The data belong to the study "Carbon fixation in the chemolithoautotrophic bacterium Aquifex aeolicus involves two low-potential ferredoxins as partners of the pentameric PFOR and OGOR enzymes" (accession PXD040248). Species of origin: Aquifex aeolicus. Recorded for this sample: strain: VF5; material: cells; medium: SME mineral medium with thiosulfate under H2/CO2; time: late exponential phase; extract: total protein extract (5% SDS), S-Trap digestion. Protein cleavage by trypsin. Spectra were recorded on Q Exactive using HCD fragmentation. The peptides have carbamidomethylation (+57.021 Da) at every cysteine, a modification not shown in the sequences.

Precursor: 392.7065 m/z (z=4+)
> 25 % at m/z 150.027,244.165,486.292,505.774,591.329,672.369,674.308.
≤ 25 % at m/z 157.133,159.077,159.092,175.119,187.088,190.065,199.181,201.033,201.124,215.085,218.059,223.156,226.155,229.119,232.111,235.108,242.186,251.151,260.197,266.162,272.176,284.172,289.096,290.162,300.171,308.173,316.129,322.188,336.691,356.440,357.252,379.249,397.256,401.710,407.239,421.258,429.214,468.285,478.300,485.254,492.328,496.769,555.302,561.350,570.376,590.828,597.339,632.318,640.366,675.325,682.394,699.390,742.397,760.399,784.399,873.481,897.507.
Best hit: AGCVGIHLYEALHK
Reliability: 0.99
Other candidates: none
Modifications: only the fixed ones
Formula: C70H110N20O19S
Calculated monoisotopic mass: 1566.7977 Da
Intensity explained: 24%
Backbone bonds with an ion: 8 of 13
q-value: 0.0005
Source protein: OsmC family peroxiredoxin (aq_1515, O67481)
Residues: 49-62
Protein's organism: Aquifex aeolicus
Cleavage: one end was not made by the enzyme
Peak annotations:
266.162 y(2)-H2O
284.172 y(2)
289.096 b(3)
290.162 y(5)-H2O(2+)
308.173 internal GIH
322.188 internal ALH
397.256 y(3)
407.239 internal VGIH
421.258 internal GIHL
496.769 y(8)-H2O(2+)
505.774 y(8)(2+)
590.828 y(10)(2+)
597.339 y(5)
640.366 y(11)(2+)
760.399 y(6)
873.481 y(7)